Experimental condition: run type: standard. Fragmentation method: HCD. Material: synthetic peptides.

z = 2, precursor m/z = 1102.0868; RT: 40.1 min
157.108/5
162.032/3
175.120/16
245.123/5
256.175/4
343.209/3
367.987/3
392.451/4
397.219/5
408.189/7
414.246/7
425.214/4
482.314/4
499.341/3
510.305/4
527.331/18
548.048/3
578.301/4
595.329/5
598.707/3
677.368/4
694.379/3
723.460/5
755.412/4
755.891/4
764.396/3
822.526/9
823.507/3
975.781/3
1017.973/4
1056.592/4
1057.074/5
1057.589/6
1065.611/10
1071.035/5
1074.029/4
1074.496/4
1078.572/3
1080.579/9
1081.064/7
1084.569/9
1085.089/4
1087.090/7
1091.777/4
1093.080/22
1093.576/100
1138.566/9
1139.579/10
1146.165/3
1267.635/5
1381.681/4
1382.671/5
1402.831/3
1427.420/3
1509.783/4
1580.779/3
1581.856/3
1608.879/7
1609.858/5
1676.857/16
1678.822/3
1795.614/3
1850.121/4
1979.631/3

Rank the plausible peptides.
RVSALPVVNEC(cam)GQVVGLYSR 99%

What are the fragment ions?
1093.58 precursor-NH3++
1093.08 precursor-H2O++
527.33 b5
175.12 y1
1676.86 y15
1065.61 b10
1138.57 y10
822.53 b8
408.19 y3-NH3
1608.88 b15
414.25 b4
157.11 y1-H2O
1267.64 y11
397.22 b4-NH3
245.12 y2-NH3
595.33 y5
723.46 b7
510.31 b5-NH3
1509.78 b14
256.18 b2
677.37 y6-NH3
578.30 y5-NH3
425.21 y3
343.21 b3
694.38 y6
499.34 a5

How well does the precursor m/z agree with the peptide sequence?
The error is +0.5 ppm relative to the theoretical m/z of 1102.0862.

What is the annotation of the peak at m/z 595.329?
The ion at m/z 595.329 is y5, corresponding to the last 5 residues (GLYSR), charge 1+.

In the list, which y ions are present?
y1, y3, y5, y6, y10, y11 and y15.

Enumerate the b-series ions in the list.
b2, b3, b4, b5, b7, b8, b10, b14 and b15.